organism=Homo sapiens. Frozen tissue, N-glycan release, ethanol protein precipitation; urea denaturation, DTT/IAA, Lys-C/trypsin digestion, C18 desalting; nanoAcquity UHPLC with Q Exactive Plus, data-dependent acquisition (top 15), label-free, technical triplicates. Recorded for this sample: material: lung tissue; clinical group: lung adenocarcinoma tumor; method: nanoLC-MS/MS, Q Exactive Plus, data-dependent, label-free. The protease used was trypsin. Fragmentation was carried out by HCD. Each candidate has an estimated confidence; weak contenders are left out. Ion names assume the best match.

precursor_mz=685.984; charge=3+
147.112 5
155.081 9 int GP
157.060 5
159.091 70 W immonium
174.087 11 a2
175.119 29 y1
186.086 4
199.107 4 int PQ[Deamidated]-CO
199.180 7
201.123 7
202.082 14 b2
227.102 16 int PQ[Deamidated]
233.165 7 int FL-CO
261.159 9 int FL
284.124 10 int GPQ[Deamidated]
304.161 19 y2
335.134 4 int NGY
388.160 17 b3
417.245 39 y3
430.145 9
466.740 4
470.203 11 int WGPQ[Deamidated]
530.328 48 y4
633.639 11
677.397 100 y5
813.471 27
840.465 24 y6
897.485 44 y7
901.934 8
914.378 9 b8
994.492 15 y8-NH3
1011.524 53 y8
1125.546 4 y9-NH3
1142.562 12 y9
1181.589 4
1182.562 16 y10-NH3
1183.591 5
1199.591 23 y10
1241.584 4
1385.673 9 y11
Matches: {"NSWGPQ[Deamidated]WGMNGYFLIER": "almost certain"}
Calculated mass: 2054.9309 Da
Explained intensity: 86%
From protein: Pro-cathepsin H (CTSH, P09668)
Residues: 301-317
Species: Homo sapiens
Precursor neutral mass: 2054.930 Da
Order not fixed by the main ion series: N1-S2, G4-Q6